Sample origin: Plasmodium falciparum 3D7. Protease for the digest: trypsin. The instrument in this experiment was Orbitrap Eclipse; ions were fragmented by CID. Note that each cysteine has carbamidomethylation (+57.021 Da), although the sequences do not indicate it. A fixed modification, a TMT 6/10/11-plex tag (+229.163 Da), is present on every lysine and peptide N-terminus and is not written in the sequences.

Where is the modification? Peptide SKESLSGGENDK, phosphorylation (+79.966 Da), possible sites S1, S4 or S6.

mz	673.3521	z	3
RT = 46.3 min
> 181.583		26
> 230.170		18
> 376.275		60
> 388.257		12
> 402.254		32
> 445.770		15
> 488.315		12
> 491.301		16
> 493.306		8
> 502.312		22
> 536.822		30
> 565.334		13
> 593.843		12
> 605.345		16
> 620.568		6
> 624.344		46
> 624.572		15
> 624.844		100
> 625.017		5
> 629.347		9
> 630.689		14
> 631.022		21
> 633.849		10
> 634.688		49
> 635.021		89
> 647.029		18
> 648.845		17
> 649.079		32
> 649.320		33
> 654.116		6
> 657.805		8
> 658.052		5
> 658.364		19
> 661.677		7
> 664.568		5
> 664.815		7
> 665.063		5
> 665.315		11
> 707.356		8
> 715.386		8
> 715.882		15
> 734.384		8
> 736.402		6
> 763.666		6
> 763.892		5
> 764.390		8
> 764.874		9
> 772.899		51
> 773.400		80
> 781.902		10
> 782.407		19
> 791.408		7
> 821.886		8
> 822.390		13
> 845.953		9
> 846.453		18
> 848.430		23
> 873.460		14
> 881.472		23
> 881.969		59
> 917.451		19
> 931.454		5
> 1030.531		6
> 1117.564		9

site: S6 | peptide: SKESLS(ph)GGENDK. There is a fit between b(4) 2+ at 445.770 and b(5) 2+ at 502.312 and S6, and none between b(4) 2+ at 445.770 and b(5) 2+ at 502.312 and S4. Looking at b(3) 2+ at 402.254, b(4) 2+ at 445.770 and b(5) 2+ at 502.312, the match is with S6, not with S1.

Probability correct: 98%
Fragment matches: intact tag (230.17), y(1) (376.28), b(3) 2+ (402.25), b(4) 2+ (445.77), y(2) (491.30), b(5)-H2O 2+ (493.31), b(5) 2+ (502.31), b(6)-H3PO4 2+ (536.82), b(7)-H3PO4 2+ (565.33), b(8)-H3PO4 2+ (593.84), y(3) (605.35), b(9)-H3PO4 2+ (658.36), b(9) 2+ (707.36), b(10)-H3PO4 2+ (715.39), y(4) (734.38), b(11)-H3PO4 2+ (772.90), y(5)-H2O (773.40), y(5) (791.41), b(11) 2+ (821.89), b(11) 2+ iso1 (822.39), y(6) (848.43), y(7)-H3PO4 (917.45), y(8)-H3PO4 (1030.53), y(9)-H3PO4 (1117.56)